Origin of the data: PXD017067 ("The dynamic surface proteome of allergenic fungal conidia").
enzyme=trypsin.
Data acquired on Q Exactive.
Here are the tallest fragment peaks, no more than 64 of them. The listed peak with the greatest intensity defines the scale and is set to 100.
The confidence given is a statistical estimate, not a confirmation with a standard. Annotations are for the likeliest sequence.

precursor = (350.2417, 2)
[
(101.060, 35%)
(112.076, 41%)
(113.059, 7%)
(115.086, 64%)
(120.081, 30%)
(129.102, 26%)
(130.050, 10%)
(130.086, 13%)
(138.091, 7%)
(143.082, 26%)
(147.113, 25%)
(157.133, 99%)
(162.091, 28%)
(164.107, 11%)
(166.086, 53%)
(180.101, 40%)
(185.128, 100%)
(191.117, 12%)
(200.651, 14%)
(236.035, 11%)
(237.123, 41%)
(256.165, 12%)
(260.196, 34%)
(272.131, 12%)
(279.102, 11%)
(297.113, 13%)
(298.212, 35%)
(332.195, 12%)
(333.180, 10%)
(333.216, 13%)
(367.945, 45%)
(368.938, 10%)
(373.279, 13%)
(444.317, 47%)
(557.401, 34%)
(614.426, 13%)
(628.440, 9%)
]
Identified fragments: 147.113 -> y1; 260.196 -> y2; 373.279 -> y3; 444.317 -> y4; 557.401 -> y5; 628.440 -> y6; 143.082 -> b2; 256.165 -> b3; 129.102 -> y1-H2O; 130.086 -> y1-NH3; 115.086 -> a2; 298.212 -> internal IAL
Suggested sequence: AAIALLK (fairly high) / AAIIIAK (very low)
More than one sequence is compatible with the scan.
PTMs: none | Elemental formula: C33H62N8O8 | Intensity explained: 33% | Bonds covered: 6 of 6 | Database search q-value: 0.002 | Residues the ladder does not order: none